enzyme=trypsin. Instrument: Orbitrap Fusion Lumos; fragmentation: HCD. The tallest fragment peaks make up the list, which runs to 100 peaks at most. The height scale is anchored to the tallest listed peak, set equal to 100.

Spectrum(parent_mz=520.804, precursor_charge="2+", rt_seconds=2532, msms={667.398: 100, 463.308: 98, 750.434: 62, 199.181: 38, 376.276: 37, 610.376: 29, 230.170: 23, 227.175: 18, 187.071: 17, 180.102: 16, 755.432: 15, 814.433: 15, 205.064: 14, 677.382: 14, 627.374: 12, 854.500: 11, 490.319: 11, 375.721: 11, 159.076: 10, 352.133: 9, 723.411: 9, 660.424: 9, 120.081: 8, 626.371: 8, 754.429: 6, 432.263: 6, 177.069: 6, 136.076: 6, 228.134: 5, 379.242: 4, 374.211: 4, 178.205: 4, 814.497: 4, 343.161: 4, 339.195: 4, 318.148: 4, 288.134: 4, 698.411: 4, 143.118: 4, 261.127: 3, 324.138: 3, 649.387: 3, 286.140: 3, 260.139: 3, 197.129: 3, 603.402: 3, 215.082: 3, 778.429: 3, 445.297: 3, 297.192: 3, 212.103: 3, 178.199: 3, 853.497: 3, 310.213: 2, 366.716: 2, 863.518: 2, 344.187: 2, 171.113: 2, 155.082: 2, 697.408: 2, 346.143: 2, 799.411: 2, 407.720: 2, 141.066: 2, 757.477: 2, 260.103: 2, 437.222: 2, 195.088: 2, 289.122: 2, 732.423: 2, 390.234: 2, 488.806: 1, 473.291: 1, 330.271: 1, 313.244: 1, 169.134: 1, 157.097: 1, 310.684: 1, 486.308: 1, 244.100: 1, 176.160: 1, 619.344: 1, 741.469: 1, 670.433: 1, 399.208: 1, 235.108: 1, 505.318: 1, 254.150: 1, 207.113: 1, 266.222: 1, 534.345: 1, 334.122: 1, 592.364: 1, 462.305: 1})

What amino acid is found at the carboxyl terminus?
K, lysine.

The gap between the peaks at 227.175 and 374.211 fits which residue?
It works out to 147.036, which fits methionine (M) with oxidation (residue mass 147.035).

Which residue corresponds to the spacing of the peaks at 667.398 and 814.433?
Gap of 147.035 observed, consistent with residue mass 147.035 for methionine (M) with oxidation.

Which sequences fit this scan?
1. IIM(ox)GFSK(tmt) | high, 98%

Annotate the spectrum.
y1 (376.28), y2 (463.31), y3 (610.38), y4 (667.40), y5 (814.43), y5++ (407.72), b2 (227.18), b3 (374.21), y2-H2O (445.30), y3-H2O (592.36), y4-H2O (649.39), y5-CH4SO (750.43), y5-CH4SO++ (375.72), y5-NH3++ (399.21), y6-CH4SO (863.52), b3-CH4SO (310.21), a2 (199.18), p-CH4SO++ (488.81), M(ox)G-CO internal (177.07), M(ox)G internal (205.06), FS-CO internal (207.11), FS internal (235.11), IM(ox) internal (261.13), IM(ox)G internal (318.15), M(ox)GF internal (352.13), imm(F) (120.08), intact tag (230.17)

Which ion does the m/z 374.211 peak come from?
It is b3 at m/z 374.211: the first 3 residues (IIM), charge 1+.